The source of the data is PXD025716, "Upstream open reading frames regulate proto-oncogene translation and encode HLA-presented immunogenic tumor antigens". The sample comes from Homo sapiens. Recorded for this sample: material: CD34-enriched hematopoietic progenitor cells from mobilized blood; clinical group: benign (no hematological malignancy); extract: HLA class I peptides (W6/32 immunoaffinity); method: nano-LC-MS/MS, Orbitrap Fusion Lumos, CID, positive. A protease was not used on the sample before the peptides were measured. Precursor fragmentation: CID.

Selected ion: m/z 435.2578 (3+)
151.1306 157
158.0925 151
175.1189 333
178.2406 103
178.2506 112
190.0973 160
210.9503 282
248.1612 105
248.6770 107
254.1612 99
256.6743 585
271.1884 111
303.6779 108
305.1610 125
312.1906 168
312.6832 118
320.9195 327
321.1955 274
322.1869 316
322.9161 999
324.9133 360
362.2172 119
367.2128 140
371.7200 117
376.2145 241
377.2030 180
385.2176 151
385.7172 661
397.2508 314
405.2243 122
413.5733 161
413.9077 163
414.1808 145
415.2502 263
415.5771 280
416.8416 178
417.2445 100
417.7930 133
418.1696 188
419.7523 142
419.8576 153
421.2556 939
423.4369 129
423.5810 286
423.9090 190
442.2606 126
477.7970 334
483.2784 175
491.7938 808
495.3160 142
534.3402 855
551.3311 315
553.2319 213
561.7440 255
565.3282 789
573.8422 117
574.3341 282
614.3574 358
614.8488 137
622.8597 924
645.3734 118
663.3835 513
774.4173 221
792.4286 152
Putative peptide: RRAKEEIVFR, secure
Chemical formula: C57H98N20O15 | Theoretical neutral mass: 1302.7521 Da | Precursor error: -0.4 ppm | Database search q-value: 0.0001 | Protein match: Junctional adhesion molecule-like (JAML, Q86YT9) | Location: 175-184 | Protein's organism: Homo sapiens
Ion assignments: 158.0925: y1-17 | 175.1189: y1 | 248.1612: b4-17(2+) | 256.6743: b4(2+) | 305.1610: y2-17 | 312.1906: b5-18(2+) | 312.6832: b5-17(2+) | 321.1955: b5(2+) | 322.1869: y2 | 377.2030: b6-17(2+) | 385.7172: b6(2+) | 421.2556: y3 | 442.2606: b7(2+) | 483.2784: b8-17(2+) | 491.7938: b8(2+) | 495.3160: b4-17 | 534.3402: y4 | 565.3282: b9(2+) | 574.3341: y9(2+) | 645.3734: y5-18 | 663.3835: y5 | 774.4173: y6-18 | 792.4286: y6